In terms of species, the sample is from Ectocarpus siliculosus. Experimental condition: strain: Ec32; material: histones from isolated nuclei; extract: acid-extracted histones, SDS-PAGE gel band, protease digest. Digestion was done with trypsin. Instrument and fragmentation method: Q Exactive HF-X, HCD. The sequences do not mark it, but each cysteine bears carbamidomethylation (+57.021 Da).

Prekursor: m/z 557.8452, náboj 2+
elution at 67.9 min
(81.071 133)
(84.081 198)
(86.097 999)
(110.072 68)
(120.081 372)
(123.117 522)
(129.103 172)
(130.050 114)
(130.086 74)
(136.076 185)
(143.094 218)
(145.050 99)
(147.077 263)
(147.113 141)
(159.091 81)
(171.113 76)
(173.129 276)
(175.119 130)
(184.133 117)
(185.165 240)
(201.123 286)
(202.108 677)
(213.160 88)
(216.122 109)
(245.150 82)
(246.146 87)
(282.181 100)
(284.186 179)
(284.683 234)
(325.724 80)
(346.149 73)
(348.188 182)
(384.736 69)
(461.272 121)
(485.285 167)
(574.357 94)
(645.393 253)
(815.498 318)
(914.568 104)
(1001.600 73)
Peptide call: LSVGIALIGGSK (99%)
Molecular formula: C50H91N13O15
Precursor mass error: +0.1 ppm
Bond coverage: 8 of 11
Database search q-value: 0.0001
Residues whose order the peaks leave open: G4-I5, G9-S11
Explained peaks:
imm. K-NH3 84.08
imm. L/I 86.10
y1-H2O 129.10
y1-NH3 130.09
y1 147.11
a2 173.13
b2 201.12
b3-H2O 282.18
y4 348.19
y5 461.27
y6 574.36
y7 645.39
y9 815.50
y10 914.57
y11 1001.60